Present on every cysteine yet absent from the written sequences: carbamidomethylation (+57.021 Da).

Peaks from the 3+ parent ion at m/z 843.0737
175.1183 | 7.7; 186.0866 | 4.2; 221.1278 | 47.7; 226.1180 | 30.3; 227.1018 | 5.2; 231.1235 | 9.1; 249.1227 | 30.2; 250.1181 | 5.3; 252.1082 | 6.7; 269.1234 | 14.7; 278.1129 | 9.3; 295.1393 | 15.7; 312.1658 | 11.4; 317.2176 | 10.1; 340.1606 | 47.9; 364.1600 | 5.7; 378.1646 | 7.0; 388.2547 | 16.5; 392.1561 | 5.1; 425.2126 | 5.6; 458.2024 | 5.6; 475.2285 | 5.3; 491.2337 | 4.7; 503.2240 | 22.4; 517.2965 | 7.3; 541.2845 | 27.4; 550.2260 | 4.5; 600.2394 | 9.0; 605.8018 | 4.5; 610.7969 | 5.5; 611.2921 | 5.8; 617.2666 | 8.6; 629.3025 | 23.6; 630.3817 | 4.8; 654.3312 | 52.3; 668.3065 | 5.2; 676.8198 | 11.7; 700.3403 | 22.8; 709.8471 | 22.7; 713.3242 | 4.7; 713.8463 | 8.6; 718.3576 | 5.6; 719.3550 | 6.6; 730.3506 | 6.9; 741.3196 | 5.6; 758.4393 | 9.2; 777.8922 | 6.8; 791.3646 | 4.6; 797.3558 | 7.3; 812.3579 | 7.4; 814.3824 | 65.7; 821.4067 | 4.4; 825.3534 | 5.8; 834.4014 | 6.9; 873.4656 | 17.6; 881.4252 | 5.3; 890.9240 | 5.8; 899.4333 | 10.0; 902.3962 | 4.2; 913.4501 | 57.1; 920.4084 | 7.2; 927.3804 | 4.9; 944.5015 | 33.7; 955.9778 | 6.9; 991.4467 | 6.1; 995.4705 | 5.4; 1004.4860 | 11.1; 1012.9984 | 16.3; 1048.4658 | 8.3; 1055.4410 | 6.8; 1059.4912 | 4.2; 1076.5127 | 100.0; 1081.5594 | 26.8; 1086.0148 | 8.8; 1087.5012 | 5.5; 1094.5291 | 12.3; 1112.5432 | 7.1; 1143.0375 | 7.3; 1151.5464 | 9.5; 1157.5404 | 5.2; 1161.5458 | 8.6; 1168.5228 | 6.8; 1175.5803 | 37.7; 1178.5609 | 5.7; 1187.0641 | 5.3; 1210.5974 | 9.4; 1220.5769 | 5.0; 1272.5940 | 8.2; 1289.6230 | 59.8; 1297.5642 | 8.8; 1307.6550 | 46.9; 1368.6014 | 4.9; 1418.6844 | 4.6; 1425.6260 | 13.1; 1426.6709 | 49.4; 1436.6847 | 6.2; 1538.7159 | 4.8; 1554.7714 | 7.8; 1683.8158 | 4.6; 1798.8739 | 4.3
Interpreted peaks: 175.12 -> y(1) +R | 425.21 -> y(3) +YS | 629.30 -> y(5) +GF | 700.34 -> y(6) +A | 814.38 -> y(7) +N | 913.45 -> y(8) +V | 1076.51 -> y(9) +Y | 1175.58 -> y(10) +V | 1289.62 -> y(11) +N | 1426.67 -> y(12) +H | 713.85 -> y(12)^2 | 1554.77 -> y(13) +K | 777.89 -> y(13)^2 | 1683.82 -> y(14) +E | 899.43 -> y(15)^2 +N | 955.98 -> y(16)^2 +I | 1013.00 -> y(17)^2 +N | 1094.53 -> y(18)^2 +Y | 1151.55 -> y(19)^2 +N | 1187.06 -> y(20)^2 +A | 226.12 -> b(3) +[Delta:H(2)C(2)]-AGA | 340.16 -> b(4) +N | 503.22 -> b(5) +Y | 617.27 -> b(6) +N | 730.35 -> b(7) +I | 676.82 -> b(12)^2 | 611.29 -> y(5)-H2O | 797.36 -> y(7)-NH3 | 1059.49 -> y(9)-NH3 | 1272.59 -> y(11)-NH3 | 890.92 -> y(15)-NH3^2 | 1004.49 -> y(17)-NH3^2 | 1086.01 -> y(18)-NH3^2 | 1143.04 -> y(19)-NH3^2 | 1178.56 -> y(20)-NH3^2 | 600.24 -> b(6)-NH3 | 713.32 -> b(7)-NH3 | 1220.58 -> b(11)-H2O | 610.80 -> b(11)-H2O^2 | 668.31 -> b(12)-NH3^2 | 312.17 -> a(4) | 475.23 -> a(5) | 186.09 -> int. AN | 250.12 -> int. NY-CO | 252.11 -> int. HN | 278.11 -> int. NY | 392.16 -> int. NYN
Candidates:
1. [Delta:H(2)C(2)]-AGANYNINEKHNVYVNAGFYSR: medium
Precursor neutral mass: 2526.199 Da

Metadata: Source species: Flavobacterium johnsoniae UW101. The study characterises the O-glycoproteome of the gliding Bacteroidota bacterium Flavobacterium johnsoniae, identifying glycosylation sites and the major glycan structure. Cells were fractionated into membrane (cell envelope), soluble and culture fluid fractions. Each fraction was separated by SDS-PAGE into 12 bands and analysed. Sample conditions: strain: UW101; extract: SDS-PAGE gel bands, trypsin digest. For digestion, trypsin was used. Spectra were acquired on Orbitrap Fusion Lumos.